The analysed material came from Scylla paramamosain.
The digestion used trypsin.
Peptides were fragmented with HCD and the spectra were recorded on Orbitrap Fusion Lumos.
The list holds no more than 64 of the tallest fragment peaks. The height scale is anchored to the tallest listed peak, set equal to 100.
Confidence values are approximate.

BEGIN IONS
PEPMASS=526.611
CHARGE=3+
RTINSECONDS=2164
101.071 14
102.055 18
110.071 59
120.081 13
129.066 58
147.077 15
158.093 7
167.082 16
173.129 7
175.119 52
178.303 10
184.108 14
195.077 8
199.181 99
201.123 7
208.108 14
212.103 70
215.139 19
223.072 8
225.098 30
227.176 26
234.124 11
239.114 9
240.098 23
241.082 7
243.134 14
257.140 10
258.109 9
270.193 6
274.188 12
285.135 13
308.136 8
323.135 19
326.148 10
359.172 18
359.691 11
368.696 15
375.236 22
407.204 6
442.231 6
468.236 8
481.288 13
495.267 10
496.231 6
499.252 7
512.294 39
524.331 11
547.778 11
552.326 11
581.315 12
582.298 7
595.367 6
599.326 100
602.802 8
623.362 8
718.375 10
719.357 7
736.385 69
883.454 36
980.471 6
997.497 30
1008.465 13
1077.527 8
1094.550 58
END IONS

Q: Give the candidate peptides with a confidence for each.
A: LLEQPNFHSHTVR
Est. probability: 99%

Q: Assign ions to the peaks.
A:
* 101.071 = imm. Q
* 102.055 = imm. E
* 110.071 = imm. H
* 120.081 = imm. F
* 158.093 = y(1)-NH3
* 173.129 = internal TV-CO
* 175.119 = y(1)
* 184.108 = internal PN-CO
* 199.181 = a(2)
* 201.123 = internal TV
* 212.103 = internal PN
* 215.139 = internal LE-CO
* 225.098 = internal HS
* 227.176 = b(2)
* 239.114 = internal HT
* 240.098 = internal EQ-H2O
* 243.134 = internal LE
* 257.140 = internal FH-CO
* 258.109 = internal EQ
* 274.188 = y(2)
* 285.135 = internal FH
* 308.136 = internal SHT-H2O
* 326.148 = internal SHT
* 359.172 = internal PNF
* 359.691 = y(6)-H2O++
* 368.696 = y(6)++
* 375.236 = y(3)
* 442.231 = y(7)++
* 495.267 = y(4)-NH3
* 496.231 = internal PNFH
* 499.252 = y(8)++
* 512.294 = y(4)
* 547.778 = y(9)++
* 581.315 = y(5)-H2O
* 582.298 = y(5)-NH3
* 599.326 = y(5)
* 602.802 = y(10)-H2O++
* 718.375 = y(6)-H2O
* 719.357 = y(6)-NH3
* 736.385 = y(6)
* 883.454 = y(7)
* 980.471 = y(8)-NH3
* 997.497 = y(8)
* 1077.527 = y(9)-NH3
* 1094.550 = y(9)

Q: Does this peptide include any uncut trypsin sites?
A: No.

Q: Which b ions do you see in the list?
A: b2.

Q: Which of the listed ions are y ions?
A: y1, y2, y3, y4, y5, y6, y7, y8 and y9.

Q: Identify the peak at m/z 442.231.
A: m/z 442.231 corresponds to y(7)++, i.e. the last 7 residues (FHSHTVR), charge 2+.